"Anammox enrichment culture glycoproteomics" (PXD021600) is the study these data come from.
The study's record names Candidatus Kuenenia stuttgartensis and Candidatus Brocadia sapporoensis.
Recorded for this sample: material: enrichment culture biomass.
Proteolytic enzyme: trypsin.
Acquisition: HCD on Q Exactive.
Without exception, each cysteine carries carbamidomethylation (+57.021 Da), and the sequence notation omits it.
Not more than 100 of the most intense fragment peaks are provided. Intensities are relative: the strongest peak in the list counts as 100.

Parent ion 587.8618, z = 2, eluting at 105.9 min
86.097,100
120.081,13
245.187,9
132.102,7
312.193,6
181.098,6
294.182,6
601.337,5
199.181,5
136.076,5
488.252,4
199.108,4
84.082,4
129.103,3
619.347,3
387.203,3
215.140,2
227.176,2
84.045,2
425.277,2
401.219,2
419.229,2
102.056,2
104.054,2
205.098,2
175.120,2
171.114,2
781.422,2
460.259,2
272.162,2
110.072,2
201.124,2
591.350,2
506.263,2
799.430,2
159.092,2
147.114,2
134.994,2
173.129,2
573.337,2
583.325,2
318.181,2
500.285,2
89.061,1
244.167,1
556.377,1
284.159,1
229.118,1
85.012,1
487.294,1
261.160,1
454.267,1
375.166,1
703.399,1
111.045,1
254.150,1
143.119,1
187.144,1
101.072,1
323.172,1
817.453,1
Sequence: FGITSIPTIIL
How sure: very high, 99%
Close rivals: nothing close
Monoisotopic mass: 1173.7009 Da
Error: +6.9 ppm
Backbone bonds with an ion: 8 of 10
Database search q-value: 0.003
Protein match: Thioredoxin (trxA, Q1PY25)
Position in protein: 71-81
Species: Kuenenia stuttgartiensis
Residues the ladder does not order: F1-G2, P7-T8
Assigned peaks:
mz,ion
86.097,immonium L/I
120.081,immonium F
132.102,y1
143.119,int GI-CO
171.114,int GI
173.129,int SI-CO
181.098,int PT-H2O
187.144,int IT-CO
199.108,int PT
201.124,int SI
205.098,b2
215.140,int IT
227.176,y2-H2O
245.187,y2
254.150,int GIT-H2O
272.162,int GIT
294.182,int IPT-H2O
312.193,int IPT
318.181,b3
401.219,b4-H2O
419.229,b4
425.277,int IPTI
488.252,b5-H2O
506.263,b5
556.377,y5
591.350,a6
601.337,b6-H2O
619.347,b6
817.453,b8